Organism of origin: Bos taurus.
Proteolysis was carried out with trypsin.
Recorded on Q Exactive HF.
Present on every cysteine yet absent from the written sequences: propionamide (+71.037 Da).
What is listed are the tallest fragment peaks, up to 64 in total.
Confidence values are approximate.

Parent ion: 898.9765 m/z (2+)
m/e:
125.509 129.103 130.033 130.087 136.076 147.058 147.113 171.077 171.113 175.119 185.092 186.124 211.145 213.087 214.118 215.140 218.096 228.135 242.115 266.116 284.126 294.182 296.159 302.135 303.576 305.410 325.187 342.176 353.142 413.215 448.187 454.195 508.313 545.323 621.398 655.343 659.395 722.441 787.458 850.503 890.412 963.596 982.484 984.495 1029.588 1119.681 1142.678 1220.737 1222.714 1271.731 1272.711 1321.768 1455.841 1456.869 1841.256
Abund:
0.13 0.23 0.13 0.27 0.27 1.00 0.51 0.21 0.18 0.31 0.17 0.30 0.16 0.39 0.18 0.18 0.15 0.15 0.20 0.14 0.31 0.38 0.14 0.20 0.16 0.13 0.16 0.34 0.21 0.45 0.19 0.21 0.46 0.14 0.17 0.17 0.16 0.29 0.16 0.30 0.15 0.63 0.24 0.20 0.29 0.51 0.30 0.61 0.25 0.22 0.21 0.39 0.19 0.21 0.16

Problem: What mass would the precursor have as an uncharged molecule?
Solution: Mass (neutral) 1795.938 Da, computed as (m/z − 1.00728) × 2.

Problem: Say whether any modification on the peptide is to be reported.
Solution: Nope.

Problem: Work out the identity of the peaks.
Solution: 129.103 (y1-18); 130.087 (y1-17); 147.113 (y1); 213.087 (b2-18); 284.126 (b3-18); 294.182 (y2); 302.135 (b3); 448.187 (int(TACT)); 508.313 (y4); 621.398 (y5); 722.441 (y6); 850.503 (y7); 963.596 (y8); 1119.681 (y10); 1220.737 (y11); 1321.768 (y12)

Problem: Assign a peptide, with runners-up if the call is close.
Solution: ETACTTGVLQTITLFK - 99%
Probably co-isolated: NVQALEIELQSQLALK/2 at m/z 899.01, with 214.118 (b2); 342.176 (b3); 413.215 (b4); 655.343 (b6); 1142.678 (y10); 1271.731 (y11); 1455.841 (y13)